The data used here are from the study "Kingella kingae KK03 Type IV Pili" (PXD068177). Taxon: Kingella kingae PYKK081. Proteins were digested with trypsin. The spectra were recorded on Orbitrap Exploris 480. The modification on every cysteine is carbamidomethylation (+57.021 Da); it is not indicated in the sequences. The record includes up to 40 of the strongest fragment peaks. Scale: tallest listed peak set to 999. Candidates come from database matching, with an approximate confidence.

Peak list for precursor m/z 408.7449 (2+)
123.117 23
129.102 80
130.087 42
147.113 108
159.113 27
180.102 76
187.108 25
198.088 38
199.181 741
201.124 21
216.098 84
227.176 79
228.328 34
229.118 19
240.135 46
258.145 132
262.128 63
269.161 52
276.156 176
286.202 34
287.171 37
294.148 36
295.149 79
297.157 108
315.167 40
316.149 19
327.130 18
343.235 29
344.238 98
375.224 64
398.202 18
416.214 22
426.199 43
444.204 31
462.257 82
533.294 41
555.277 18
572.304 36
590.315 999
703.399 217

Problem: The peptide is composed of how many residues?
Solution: Residues: 8.

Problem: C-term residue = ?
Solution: The residue is lysine (K).

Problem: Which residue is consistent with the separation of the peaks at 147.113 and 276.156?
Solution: The difference is 129.043, which corresponds to glutamate (E), residue mass 129.043.

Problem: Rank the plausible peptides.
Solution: LIGASVEK
P(correct): 0.99

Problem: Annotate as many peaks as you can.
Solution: 129.102 (y1-H2O), 130.087 (y1-NH3), 147.113 (y1), 159.113 (int SV-CO), 187.108 (int SV), 198.088 (int GAS-H2O), 199.181 (a2), 201.124 (int VE-CO), 216.098 (int GAS), 227.176 (b2), 229.118 (int VE), 258.145 (y2-H2O), 276.156 (y2), 315.167 (int GASV), 316.149 (int SVE), 375.224 (y3), 462.257 (y4), 533.294 (y5), 572.304 (y6-H2O), 590.315 (y6), 703.399 (y7)

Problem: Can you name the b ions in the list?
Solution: b2.